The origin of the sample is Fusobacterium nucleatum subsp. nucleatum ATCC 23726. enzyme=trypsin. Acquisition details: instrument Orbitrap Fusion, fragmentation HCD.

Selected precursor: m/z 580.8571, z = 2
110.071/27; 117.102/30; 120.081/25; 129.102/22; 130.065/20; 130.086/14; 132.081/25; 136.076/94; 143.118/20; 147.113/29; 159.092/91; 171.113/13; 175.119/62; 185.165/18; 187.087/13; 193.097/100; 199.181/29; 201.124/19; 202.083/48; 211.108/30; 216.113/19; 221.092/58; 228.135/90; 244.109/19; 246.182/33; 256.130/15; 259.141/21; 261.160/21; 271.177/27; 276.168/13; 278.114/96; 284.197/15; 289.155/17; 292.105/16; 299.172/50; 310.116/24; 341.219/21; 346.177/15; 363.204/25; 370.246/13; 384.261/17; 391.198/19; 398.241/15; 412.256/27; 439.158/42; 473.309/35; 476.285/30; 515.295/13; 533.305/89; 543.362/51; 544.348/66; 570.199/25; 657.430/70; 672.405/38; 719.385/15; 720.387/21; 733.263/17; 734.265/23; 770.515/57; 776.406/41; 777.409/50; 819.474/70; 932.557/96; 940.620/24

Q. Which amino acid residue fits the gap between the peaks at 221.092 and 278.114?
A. The match is glycine (G): gap 57.022, residue mass 57.021.

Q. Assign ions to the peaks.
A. 147.113: y1 +K; 246.182: y2 +V; 473.309: y5 +GGI; 544.348: y6 +A; 657.430: y7 +I; 770.515: y8 +L; 940.620: y10 +GL; 221.092: b2 +GY; 278.114: b3 +G; 391.198: b4 +L; 129.102: y1-H2O; 130.086: y1-NH3; 193.097: a2; 363.204: a4; 228.135: internal-GGI; 284.197: internal-GLL; 299.172: internal-IAGG; 136.076: immonium Y

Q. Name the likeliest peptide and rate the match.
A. GYGLLIAGGIVK (0.99)